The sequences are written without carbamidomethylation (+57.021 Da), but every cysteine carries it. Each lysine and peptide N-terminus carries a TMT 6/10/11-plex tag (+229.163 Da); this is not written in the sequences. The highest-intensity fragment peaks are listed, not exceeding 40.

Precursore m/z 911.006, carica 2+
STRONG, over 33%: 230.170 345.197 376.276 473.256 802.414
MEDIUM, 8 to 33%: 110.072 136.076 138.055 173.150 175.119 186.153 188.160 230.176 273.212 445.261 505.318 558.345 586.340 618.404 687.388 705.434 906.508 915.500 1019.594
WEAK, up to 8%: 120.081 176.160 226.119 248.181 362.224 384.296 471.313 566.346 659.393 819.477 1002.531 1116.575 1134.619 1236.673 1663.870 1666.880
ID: DQLTDLSNSLEK
Confidence in the match: firm, 99%
Chemical formula: C72[13C]8H135N17[15N]2O28
Intensity explained: 75%
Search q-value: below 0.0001
Species: Homo sapiens
Observed mass: 1819.997 Da
Fragment annotation: 376.276 y1, 505.318 y2, 618.404 y3, 705.434 y4, 819.477 y5, 906.508 y6, 1019.594 y7, 1134.619 y8, 345.197 b1, 473.256 b2, 586.340 b3, 687.388 b4, 802.414 b5, 915.500 b6, 1002.531 b7, 1116.575 b8, 445.261 a2, 558.345 a3, 659.393 a4, 230.170 cleaved tag

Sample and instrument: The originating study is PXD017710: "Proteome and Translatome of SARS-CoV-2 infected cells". This sample is of Homo sapiens origin. Experimental condition: run type: fraction series; material: cells; fraction: 3. The proteins had been digested by trypsin. Mass spectrometer Q Exactive HF, fragmentation HCD.